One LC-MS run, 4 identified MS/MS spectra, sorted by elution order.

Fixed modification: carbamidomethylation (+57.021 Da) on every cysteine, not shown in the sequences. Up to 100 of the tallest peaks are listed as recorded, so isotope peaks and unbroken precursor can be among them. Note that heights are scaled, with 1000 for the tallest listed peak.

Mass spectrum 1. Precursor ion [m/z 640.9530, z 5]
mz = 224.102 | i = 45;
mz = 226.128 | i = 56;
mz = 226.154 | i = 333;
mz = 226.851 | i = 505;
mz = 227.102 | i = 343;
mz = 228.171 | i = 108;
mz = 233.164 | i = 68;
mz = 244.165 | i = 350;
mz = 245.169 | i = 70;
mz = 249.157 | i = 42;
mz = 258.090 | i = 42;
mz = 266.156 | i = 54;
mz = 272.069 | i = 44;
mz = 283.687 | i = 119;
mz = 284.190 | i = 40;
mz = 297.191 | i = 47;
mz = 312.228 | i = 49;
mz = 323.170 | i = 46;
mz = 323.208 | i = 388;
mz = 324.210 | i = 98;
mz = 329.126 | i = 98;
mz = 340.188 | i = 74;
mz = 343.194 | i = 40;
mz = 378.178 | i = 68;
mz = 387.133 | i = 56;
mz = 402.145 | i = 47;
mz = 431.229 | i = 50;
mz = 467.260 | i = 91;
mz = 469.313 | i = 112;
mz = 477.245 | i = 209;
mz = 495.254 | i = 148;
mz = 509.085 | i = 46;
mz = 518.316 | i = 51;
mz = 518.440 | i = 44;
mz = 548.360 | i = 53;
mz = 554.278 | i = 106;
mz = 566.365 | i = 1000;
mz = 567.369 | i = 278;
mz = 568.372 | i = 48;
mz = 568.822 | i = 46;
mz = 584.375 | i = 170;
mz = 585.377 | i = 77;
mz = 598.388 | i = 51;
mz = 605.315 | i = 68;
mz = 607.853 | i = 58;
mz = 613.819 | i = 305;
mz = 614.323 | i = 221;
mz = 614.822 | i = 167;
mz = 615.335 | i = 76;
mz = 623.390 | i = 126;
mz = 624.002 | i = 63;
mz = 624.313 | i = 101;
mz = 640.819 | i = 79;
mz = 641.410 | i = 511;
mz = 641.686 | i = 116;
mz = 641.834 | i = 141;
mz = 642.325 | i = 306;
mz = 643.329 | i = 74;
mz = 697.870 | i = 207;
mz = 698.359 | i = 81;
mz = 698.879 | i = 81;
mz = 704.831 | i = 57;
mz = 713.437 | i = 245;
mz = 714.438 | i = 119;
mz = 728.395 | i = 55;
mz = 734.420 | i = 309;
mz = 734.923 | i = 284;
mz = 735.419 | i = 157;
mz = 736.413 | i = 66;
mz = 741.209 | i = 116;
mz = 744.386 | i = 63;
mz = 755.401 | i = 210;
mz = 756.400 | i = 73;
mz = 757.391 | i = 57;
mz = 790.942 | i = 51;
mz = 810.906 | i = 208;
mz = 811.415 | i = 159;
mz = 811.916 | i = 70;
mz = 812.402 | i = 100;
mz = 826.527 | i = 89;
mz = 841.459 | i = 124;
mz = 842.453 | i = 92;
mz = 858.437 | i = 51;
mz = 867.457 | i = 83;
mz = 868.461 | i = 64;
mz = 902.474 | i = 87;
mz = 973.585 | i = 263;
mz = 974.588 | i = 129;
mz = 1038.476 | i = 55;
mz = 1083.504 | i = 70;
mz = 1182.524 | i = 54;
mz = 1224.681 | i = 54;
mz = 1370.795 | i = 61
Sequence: IVVKGSPCPKCPAPELPGGPSVFIFPPKPK (fairly confident)
Molecular formula: C150H238N36O37S2 | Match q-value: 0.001
Matched peaks: 226.154: y2-H2O, 227.102: int(PE), 228.171: int(VK), 244.165: y2, 245.169: y2 iso1, 258.090: int(PC), 283.687: y5 2+, 284.190: y5 2+ iso1, 312.228: b3, 323.208: int(PPK), 324.210: int(PPK) iso1, 329.126: int(CPA), 340.188: int(PEL), 402.145: int(GSPC), 431.229: int(PSVF), 469.313: y4, 495.254: int(PGGPSV), 554.278: int(PKCPA), 566.365: y5, 567.369: y5 iso1, 568.372: y5 iso2, 584.375: b6, 585.377: b6 iso1, 605.315: b11-NH3 2+, 613.819: b11 2+, 614.323: b11 2+ iso1, 614.822: b11 2+ iso2, 697.870: b13 2+, 713.437: y6, 714.438: y6 iso1, 734.420: y14 2+, 734.923: y14 2+ iso1, 735.419: y14 2+ iso2, 841.459: b8, 867.457: b16 2+, 973.585: y8, 974.588: y8 iso1

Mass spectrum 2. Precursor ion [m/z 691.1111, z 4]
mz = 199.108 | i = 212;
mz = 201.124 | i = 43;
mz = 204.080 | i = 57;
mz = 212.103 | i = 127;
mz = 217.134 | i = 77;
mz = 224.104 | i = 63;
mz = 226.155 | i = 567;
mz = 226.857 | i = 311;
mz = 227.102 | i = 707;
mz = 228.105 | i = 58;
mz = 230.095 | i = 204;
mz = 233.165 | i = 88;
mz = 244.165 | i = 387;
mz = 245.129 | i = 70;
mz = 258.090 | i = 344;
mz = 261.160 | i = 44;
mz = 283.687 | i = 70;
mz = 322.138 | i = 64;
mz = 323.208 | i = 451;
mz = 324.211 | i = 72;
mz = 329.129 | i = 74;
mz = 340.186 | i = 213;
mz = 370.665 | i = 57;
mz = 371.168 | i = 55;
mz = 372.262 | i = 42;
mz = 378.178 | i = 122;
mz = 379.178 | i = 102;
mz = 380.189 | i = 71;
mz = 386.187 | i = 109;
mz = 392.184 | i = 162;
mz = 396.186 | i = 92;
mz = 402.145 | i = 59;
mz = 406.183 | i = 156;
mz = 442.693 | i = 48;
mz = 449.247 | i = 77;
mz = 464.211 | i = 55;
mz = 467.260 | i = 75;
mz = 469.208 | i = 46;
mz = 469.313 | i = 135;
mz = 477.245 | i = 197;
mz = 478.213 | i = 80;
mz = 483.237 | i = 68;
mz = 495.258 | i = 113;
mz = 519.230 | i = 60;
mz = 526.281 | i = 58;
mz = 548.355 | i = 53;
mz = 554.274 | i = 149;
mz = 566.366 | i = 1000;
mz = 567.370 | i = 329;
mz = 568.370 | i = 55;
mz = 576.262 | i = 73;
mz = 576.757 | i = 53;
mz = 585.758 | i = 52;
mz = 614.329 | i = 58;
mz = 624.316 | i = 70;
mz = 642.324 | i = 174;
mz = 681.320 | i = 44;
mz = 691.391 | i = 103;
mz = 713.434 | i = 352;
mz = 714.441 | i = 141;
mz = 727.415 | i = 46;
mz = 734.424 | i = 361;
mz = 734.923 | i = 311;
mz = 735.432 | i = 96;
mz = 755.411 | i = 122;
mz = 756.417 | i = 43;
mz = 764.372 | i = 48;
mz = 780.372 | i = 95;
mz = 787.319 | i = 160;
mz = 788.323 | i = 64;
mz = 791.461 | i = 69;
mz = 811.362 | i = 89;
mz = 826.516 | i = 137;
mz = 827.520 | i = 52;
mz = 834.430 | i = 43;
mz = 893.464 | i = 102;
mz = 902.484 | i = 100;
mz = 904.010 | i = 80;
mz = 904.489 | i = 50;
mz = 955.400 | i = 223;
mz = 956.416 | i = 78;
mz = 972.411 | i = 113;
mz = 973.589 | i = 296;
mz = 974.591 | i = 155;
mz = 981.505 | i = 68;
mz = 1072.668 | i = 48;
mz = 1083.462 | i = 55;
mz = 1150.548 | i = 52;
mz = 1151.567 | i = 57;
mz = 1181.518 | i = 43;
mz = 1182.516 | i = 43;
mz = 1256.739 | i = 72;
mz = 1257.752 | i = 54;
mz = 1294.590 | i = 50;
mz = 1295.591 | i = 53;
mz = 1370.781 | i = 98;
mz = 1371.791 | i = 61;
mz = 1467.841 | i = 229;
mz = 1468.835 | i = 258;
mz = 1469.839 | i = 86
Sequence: GSPCPKCPAPELPGGPSVFIFPPKPK (confident)
Molecular formula: C128H197N31O33S2 | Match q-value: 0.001
Matched peaks: 212.103: int(PGG), 224.104: b3-H2O, 226.155: y2-H2O, 244.165: y2, 283.687: y5 2+, 323.208: int(PPK), 324.211: int(PPK) iso1, 329.129: int(CPA), 340.186: int(PEL), 372.262: y3, 386.187: int(CPK), 396.186: int(PGGPS), 402.145: b4, 442.693: b8 2+, 469.208: b9-H2O 2+, 469.313: y4, 478.213: b9 2+, 483.237: int(PCPK), 495.258: int(PGGPSV), 554.274: int(PKCPA), 566.366: y5, 567.370: y5 iso1, 568.370: y5 iso2, 713.434: y6, 714.441: y6 iso1, 734.424: y14 2+, 734.923: y14 2+ iso1, 787.319: b7, 788.323: b7 iso1, 826.516: y7, 827.520: y7 iso1, 904.010: y17 2+, 955.400: b9, 973.589: y8, 974.591: y8 iso1, 1072.668: y9, 1181.518: b11, 1182.516: b11 iso1, 1256.739: y11, 1257.752: y11 iso1, 1294.590: b12, 1295.591: b12 iso1, 1370.781: y13, 1371.791: y13 iso1, 1467.841: y14, 1468.835: y14 iso1, 1469.839: y14 iso2

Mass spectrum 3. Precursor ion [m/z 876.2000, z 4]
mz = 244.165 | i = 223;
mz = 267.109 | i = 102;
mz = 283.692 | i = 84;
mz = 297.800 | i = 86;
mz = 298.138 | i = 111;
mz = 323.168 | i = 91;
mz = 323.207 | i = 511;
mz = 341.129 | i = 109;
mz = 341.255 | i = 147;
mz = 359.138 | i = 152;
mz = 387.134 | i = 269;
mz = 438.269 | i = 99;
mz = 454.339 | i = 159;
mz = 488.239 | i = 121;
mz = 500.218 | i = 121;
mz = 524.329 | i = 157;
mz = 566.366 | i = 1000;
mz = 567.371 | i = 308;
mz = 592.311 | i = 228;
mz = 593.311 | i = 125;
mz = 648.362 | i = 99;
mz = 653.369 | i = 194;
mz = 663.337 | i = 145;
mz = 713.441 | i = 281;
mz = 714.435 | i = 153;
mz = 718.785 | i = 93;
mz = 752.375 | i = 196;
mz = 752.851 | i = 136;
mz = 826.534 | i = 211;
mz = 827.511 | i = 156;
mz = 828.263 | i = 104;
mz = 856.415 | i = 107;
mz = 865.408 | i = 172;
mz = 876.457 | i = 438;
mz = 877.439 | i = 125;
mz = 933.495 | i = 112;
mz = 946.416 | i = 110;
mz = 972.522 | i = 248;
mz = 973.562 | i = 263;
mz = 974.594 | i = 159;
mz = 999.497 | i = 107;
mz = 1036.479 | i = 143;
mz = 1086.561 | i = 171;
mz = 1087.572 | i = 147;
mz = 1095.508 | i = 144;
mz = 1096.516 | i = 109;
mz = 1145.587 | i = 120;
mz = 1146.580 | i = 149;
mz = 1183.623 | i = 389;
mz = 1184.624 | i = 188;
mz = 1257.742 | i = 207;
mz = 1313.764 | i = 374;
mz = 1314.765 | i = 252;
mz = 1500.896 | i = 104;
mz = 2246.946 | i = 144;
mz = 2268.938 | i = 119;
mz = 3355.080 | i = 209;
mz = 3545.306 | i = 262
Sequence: KIVIKECGGCPTCPECLSVGPSVFIFPPKPK (fairly confident)
Molecular formula: C157H253N39O43S4 | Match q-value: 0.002
Matched peaks: 244.165: y2, 283.692: y5 2+, 323.207: int(PPK), 341.129: int(CPT-H2O), 341.255: b3, 359.138: int(CPT), 387.134: int(CPE), 454.339: b4, 500.218: int(PECL), 566.366: y5, 567.371: y5 iso1, 663.337: b12-H2O 2+, 713.441: y6, 856.415: b15-H2O 2+, 865.408: b15 2+, 1036.479: b18-H2O 2+, 1145.587: b10, 1313.764: y12, 1314.765: y12 iso1

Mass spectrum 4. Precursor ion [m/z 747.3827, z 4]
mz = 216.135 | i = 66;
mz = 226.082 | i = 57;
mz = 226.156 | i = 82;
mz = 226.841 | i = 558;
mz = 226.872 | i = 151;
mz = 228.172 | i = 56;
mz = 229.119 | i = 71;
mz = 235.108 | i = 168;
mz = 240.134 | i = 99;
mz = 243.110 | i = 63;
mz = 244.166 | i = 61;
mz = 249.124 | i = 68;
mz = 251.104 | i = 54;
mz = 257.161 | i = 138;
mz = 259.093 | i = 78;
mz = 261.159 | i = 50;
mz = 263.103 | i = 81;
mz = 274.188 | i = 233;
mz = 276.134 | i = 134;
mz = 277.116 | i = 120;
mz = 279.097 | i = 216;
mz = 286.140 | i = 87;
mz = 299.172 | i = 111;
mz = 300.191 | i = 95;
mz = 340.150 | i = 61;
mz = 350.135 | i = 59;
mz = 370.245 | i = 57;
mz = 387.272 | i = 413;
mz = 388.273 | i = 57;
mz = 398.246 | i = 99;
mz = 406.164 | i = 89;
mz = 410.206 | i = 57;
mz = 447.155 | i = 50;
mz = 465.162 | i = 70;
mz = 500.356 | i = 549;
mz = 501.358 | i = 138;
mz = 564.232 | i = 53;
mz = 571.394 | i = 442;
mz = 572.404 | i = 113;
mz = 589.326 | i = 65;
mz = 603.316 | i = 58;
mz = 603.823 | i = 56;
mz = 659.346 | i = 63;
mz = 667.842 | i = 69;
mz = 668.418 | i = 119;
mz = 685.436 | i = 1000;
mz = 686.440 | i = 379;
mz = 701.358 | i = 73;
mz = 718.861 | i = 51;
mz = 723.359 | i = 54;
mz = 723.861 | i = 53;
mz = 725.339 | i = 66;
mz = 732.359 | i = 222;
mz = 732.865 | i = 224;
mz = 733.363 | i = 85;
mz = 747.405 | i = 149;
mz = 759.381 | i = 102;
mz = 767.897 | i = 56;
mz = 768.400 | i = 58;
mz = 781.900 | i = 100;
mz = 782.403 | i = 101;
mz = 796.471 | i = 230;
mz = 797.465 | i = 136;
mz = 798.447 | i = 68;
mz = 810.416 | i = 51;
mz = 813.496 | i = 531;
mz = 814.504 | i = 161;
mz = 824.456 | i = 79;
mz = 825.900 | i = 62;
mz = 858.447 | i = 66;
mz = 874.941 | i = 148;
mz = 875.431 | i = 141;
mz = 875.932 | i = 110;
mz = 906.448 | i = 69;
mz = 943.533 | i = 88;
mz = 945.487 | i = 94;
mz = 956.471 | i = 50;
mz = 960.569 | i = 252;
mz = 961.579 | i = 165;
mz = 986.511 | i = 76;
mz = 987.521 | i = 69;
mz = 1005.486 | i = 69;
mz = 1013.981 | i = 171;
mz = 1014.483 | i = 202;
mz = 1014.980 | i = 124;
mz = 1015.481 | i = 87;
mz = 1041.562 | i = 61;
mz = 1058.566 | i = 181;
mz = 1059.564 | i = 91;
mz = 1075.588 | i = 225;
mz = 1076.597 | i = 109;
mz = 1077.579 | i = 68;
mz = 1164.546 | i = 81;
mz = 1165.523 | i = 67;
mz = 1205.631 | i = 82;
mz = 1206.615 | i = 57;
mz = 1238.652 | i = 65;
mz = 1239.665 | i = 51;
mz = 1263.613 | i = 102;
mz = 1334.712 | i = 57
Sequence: SLVKKNCDLFEEVGEYDFQNALIVR (confident)
Molecular formula: C133H208N34O42S | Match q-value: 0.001
Matched peaks: 228.172: int(VK), 229.119: int(DL), 235.108: int(DF-CO), 243.110: int(QN), 249.124: int(FE-CO), 251.104: int(YD-CO), 257.161: y2-NH3, 259.093: int(EE), 261.159: int(LF), 263.103: int(DF), 274.188: y2, 276.134: int(FQ), 277.116: int(FE), 279.097: int(YD), 286.140: int(EVG), 299.172: int(NAL), 300.191: b3, 350.135: int(GEY), 370.245: y3-NH3, 387.272: y3, 388.273: y3 iso1, 406.164: int(FEE), 465.162: int(GEYD), 500.356: y4, 501.358: y4 iso1, 571.394: y5, 603.316: b10 2+, 603.823: b10 2+ iso1, 667.842: b11 2+, 668.418: y6-NH3, 685.436: y6, 686.440: y6 iso1, 723.359: b12-H2O 2+, 723.861: b12-H2O 2+ iso1, 725.339: b18 3+, 732.359: b12 2+, 732.865: b12 2+ iso1, 733.363: b12 2+ iso2, 781.900: b13 2+, 782.403: b13 2+ iso1, 796.471: y7-NH3, 810.416: b14 2+, 813.496: y7, 814.504: y7 iso1, 874.941: b15 2+, 943.533: y8-NH3, 945.487: b8, 956.471: b16 2+, 960.569: y8, 961.579: y8 iso1, 1013.981: b17 2+, 1014.483: b17 2+ iso1, 1014.980: b17 2+ iso2, 1015.481: b17 2+ iso3, 1058.566: b9, 1059.564: b9 iso1, 1075.588: y9, 1076.597: y9 iso1, 1205.631: b10, 1238.652: y10, 1239.665: y10 iso1

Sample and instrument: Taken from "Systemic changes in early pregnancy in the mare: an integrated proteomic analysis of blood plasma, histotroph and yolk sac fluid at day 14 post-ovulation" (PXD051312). In terms of species, the sample is from Equus caballus. Recorded for this sample: health: non-pregnant; time: day 14 post-ovulation. The proteins were cleaved with trypsin. Tandem mass spectra were obtained by HCD.